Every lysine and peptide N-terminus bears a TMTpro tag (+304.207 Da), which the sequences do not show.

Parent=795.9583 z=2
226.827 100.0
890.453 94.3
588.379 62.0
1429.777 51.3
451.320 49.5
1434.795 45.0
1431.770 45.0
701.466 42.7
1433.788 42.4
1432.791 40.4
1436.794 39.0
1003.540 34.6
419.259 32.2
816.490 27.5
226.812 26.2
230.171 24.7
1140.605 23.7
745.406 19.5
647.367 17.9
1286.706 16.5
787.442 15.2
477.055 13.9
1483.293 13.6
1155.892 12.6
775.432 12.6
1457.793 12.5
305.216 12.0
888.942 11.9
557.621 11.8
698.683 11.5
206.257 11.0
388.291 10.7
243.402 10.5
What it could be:
1. NVEQDIHK: firm, 99%
Monoisotopic mass: 1589.9023 Da | Error: -0.1 ppm | Intensity explained: 43% | Cleavages seen: 6 of 7 | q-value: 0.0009 | Organism: Bdellovibrio bacteriovorus | Observed mass: 1589.902 Da
Peak identities:
tag ion: 305.216
b1: 419.259
y1: 451.320
y2: 588.379
b3: 647.367
y3: 701.466
b4: 775.432
p-NH3 2+: 787.442
y4: 816.490
b5: 890.453
b6: 1003.540
b7: 1140.605

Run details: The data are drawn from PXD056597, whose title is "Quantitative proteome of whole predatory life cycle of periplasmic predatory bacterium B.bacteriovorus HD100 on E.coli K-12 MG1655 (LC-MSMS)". The sample originates from Bdellovibrio bacteriovorus HD100. Experimental condition: strain: HD100 and K-12 MG1655; material: cell pellet; genotype: wild type; medium: Ca/HEPES buffer. enzyme=trypsin. MS/MS acquired on Orbitrap Fusion Lumos.